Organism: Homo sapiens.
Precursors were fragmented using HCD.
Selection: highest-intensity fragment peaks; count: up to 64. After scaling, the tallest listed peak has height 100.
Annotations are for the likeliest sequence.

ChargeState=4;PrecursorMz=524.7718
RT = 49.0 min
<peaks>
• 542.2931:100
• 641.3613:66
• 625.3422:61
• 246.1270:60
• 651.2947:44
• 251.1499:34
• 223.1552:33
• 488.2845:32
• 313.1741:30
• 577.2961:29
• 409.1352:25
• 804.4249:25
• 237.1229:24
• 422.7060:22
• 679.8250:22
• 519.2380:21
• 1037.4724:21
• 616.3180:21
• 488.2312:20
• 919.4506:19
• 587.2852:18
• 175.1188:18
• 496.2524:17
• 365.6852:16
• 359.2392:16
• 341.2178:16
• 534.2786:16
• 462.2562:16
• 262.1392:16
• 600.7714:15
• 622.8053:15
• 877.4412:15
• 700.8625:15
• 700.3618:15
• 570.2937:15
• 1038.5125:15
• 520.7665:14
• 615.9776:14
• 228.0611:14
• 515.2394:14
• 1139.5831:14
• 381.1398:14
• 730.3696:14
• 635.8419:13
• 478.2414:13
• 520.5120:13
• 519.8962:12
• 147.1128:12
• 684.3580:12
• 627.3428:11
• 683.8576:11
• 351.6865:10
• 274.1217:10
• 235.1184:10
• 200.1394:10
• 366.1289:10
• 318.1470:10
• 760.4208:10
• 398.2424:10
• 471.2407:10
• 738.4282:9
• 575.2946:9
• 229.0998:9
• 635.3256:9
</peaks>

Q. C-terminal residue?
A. Arginine, R.

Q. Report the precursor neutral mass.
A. 2095.058 Da, found by subtracting 1.00728 from the m/z and multiplying the difference by 4.

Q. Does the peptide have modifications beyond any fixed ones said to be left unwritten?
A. No, nothing to report.

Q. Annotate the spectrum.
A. y1 +R at 175.1188; y3 +LA at 359.2392; y4 +E at 488.2845; y5 +H at 625.3422; y5^2 at 313.1741; y6 +I at 738.4282; y8^2 +AN at 462.2562; y10 +TD at 1139.5831; y10^2 at 570.2937; y12^2 +NL at 683.8576; y14^3 +PH at 534.2786; y17^3 +GST at 615.9776; b2 +HL at 251.1499; b5 +GST at 496.2524; b7 +PH at 730.3696; b7^2 at 365.6852; b8^2 +N at 422.7060; b11^2 +LTD at 587.2852; b12^2 +A at 622.8053; b13^2 +N at 679.8250; b5-18 at 478.2414; b6-18 at 575.2946; b10-18^2 at 520.7665; a2 at 223.1552; precursor-17^4 at 520.5120; y12^2 13C at 684.3580

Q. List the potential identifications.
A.
- HLGSTPHNLTDANIHELAR [confident, 99%]

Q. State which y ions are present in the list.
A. y1, y3, y4, y5, y6, y8, y10, y12, y14 and y17.

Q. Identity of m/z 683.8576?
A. m/z 683.8576 is assigned as y12^2, that is, the last 12 residues (NLTDANIHELAR), charge 2+.